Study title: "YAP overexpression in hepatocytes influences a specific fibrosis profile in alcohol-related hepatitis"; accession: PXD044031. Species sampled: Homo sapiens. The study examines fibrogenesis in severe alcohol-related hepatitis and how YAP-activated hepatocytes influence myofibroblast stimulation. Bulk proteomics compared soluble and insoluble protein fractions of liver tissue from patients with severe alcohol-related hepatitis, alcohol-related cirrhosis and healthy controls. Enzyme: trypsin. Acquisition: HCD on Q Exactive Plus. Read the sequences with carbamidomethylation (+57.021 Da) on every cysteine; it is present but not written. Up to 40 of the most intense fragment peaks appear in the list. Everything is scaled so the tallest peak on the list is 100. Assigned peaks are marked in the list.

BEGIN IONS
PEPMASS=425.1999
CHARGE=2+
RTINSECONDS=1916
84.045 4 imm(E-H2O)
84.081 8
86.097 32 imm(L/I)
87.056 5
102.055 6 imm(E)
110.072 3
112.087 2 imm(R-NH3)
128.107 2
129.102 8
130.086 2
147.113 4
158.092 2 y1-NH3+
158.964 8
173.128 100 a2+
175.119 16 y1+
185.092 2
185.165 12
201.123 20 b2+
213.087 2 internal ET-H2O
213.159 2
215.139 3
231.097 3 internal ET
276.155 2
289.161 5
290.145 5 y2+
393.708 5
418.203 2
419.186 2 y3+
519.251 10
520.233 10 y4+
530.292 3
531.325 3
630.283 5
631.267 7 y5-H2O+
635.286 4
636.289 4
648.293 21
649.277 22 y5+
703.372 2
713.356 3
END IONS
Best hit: SLETEN[Deamidated]R
Probability: 0.90
Chemical formula: C33H56N10O16
Monoisotopic mass: 848.3876 Da
Error: -2.7 ppm
Intensity explained: 64%
Cleavages seen: 5 of 6
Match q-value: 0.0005
Protein match: Keratin, type I cytoskeletal 18 (KRT18, P05783)
Protein positions: 100-106
Taxon: Homo sapiens
Observed mass: 848.385 Da
Order not fixed by the main ion series: S1-L2